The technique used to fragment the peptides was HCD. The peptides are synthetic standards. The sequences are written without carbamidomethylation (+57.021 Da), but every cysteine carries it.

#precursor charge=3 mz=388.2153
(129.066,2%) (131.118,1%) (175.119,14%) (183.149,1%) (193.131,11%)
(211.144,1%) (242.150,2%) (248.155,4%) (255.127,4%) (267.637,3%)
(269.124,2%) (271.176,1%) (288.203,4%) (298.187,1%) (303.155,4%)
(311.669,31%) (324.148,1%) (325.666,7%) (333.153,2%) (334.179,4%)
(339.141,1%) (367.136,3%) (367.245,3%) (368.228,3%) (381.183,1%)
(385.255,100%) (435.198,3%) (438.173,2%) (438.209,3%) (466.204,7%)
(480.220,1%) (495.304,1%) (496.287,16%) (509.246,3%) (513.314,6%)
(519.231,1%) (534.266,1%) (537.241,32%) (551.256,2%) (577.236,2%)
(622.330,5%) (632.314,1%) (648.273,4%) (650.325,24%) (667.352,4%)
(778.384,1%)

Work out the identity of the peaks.
y1 +R (175.12) | y2 +L (288.20) | y3 +P (385.26) | y3²⁺ (193.13) | y4 +Q (513.31) | b4 (367.14) | b5 +V (466.20) | b6 +A (537.24) | b6²⁺ (269.12) | b7 +L (650.33) | b7²⁺ (325.67) | b8 +Q (778.38) | y2-NH3 (271.18) | y3-H2O (367.25) | y3-NH3 (368.23) | y4-H2O (495.30) | y4-NH3 (496.29) | b6-H2O (519.23) | b7-H2O (632.31) | b8-NH3²⁺ (381.18) | a4 (339.14) | a5 (438.21) | a6 (509.25) | a7 (622.33) | int. PL-CO (183.15) | int. PL (211.14) | int. LQ (242.15)

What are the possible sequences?
GGDHVALQPLR [almost certain, 99%]